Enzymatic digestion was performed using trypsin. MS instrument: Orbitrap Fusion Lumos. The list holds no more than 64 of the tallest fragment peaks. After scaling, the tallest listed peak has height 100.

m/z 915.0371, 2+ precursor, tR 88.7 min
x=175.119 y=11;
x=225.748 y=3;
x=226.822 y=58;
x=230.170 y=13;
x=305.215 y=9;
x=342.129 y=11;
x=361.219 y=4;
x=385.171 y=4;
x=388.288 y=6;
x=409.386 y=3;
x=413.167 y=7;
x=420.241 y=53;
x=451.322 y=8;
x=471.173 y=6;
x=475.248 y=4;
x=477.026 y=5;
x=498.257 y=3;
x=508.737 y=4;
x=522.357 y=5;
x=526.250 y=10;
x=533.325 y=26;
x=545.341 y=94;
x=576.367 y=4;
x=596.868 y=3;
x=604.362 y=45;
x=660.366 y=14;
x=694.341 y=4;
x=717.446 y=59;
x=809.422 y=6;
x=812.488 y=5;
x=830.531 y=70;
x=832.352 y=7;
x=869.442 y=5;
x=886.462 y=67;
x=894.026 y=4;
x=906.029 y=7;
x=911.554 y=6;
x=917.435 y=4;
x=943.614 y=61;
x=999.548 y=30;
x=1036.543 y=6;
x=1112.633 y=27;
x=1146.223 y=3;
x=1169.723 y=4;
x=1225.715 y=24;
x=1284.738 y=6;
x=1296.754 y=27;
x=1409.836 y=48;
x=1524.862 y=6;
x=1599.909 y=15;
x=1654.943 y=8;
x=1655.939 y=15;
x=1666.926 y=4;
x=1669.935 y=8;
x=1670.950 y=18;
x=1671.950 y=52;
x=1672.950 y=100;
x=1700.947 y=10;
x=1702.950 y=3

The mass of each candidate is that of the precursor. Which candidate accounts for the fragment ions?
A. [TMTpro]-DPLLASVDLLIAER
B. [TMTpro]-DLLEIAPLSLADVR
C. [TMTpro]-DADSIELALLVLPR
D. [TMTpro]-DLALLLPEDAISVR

[TMTpro]-DLALLLPEDAISVR, listed as D.

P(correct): 0.99
Annotated peaks: 175.119 is y1, 361.219 is y3, 545.341 is y5, 660.366 is y6, 886.462 is y8, 999.548 is y9, 1112.633 is y10, 1225.715 is y11, 1296.754 is y12, 1409.836 is y13, 420.241 is b1, 533.325 is b2, 604.362 is b3, 717.446 is b4, 830.531 is b5, 943.614 is b6, 1284.738 is b9, 1654.943 is b13, 869.442 is y8-NH3, 576.367 is a3, 906.029 is prec-H2O^2, 342.129 is int(PED), 413.167 is int(PEDA), 526.250 is int(PEDAI), 305.215 is tag ion, 1655.939 is b13 isotope